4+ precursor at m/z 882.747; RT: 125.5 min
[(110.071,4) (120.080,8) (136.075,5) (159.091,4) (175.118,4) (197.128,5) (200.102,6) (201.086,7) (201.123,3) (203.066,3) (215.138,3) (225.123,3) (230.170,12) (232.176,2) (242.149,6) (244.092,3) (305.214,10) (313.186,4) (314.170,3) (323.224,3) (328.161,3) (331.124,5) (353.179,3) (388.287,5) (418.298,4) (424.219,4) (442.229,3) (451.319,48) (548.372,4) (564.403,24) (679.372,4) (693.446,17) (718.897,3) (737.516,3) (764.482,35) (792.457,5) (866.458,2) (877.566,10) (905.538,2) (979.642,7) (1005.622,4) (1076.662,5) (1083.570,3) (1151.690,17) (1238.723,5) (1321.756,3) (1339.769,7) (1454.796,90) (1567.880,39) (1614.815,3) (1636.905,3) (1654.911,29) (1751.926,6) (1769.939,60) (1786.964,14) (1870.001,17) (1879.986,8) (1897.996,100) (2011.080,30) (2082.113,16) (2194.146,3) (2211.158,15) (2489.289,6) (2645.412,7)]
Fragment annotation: {"451.319": "y(1)", "564.403": "y(2)", "693.446": "y(3)", "764.482": "y(4)", "877.566": "y(5)", "1005.622": "y(6)", "1076.662": "y(7)", "737.516": "b(1)", "979.642": "b(3)", "1151.690": "b(5)", "1238.723": "b(6)", "1339.769": "b(7)", "1454.796": "b(8)", "1567.880": "b(9)", "1654.911": "b(10)", "1769.939": "b(11)", "1897.996": "b(12)", "2011.080": "b(13)", "2082.113": "b(14)", "2211.158": "b(15)", "1321.756": "b(7)-18", "718.897": "b(8)-18^2", "1636.905": "b(10)-18", "1751.926": "b(11)-18", "1879.986": "b(12)-18", "2194.146": "b(15)-17", "1870.001": "a(12)", "200.102": "internal-QA", "201.086": "internal-AE", "201.123": "internal-LS", "203.066": "internal-DS", "242.149": "internal-QI", "244.092": "internal-DQ", "313.186": "internal-QIA", "314.170": "internal-IAE", "328.161": "internal-QAQ", "331.124": "internal-SDQ", "442.229": "internal-QIAE", "305.214": "tag ion"}
Best match: [TMTpro]-K[TMTpro]LEGDSTDLSDQIAELQAQIAELK[TMTpro]
Confidence in the match: 99%
Mods: a TMTpro tag on the N-terminus, a TMTpro tag on K1 and a TMTpro tag on K24 | Intensity explained: 85% | Backbone bonds with an ion: 20 of 23 | From protein: Myosin-9 (Myh9, Q8VDD5) | Position in protein: 1052-1075 | Protein's organism: Mus musculus | Order not shown by the fragments: L2-E3, G4-D5, L16-Q17

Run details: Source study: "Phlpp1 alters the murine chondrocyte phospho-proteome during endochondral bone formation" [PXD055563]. This one is from Mus musculus. The sample: material: chondrocytes; extract: total protein (unenriched); fraction: 05. Digested with trypsin. The measurements were made on Orbitrap Fusion Lumos.